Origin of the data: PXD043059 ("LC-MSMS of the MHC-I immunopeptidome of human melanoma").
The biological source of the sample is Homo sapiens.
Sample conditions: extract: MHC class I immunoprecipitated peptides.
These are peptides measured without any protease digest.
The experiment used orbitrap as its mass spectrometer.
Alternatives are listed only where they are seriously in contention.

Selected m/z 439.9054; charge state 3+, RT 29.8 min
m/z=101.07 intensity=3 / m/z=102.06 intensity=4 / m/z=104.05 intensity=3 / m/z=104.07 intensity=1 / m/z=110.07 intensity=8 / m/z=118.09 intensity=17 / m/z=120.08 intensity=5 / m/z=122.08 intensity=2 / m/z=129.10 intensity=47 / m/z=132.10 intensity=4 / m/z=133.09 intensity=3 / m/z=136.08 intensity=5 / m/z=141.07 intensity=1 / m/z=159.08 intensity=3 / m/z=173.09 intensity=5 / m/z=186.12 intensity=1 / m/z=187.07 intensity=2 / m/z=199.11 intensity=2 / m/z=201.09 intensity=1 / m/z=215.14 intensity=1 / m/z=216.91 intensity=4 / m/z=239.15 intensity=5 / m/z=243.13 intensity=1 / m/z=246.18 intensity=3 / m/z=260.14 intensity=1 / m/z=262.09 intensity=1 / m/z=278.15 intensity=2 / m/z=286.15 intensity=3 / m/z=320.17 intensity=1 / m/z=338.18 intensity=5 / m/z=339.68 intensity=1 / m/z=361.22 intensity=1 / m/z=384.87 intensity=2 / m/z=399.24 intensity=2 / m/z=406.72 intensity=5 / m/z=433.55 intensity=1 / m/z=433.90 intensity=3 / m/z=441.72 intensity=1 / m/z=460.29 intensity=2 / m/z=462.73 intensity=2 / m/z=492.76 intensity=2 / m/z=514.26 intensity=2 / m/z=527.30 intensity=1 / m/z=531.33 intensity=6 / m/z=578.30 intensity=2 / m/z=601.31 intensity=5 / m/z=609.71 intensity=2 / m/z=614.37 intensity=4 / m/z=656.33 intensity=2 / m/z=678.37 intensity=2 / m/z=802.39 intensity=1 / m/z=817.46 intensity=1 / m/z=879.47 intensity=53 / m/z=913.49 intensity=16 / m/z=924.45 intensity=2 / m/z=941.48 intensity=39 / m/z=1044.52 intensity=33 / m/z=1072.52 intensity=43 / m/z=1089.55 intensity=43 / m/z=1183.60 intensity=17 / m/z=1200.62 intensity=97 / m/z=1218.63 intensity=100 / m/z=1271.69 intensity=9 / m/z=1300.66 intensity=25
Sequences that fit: {"REIQEREMKV": "high"}
Modifications: none
Chemical formula: C54H96N18O18S
Protein's organism: Homo sapiens
Measured neutral mass: 1316.694 Da
Residues the ladder does not order: R1-E2
Fragment matches: 101.07 = immonium Q, 102.06 = immonium E, 104.05 = immonium M, 118.09 = y1, 246.18 = y2, 286.15 = b2, 399.24 = b3, 406.72 = b6++, 433.90 = p-H2O+++, 462.73 = b7-NH3++, 527.30 = b4, 656.33 = b5, 913.49 = a7, 924.45 = b7-NH3, 941.48 = b7, 1044.52 = a8, 1072.52 = b8, 1183.60 = b9-NH3, 1200.62 = b9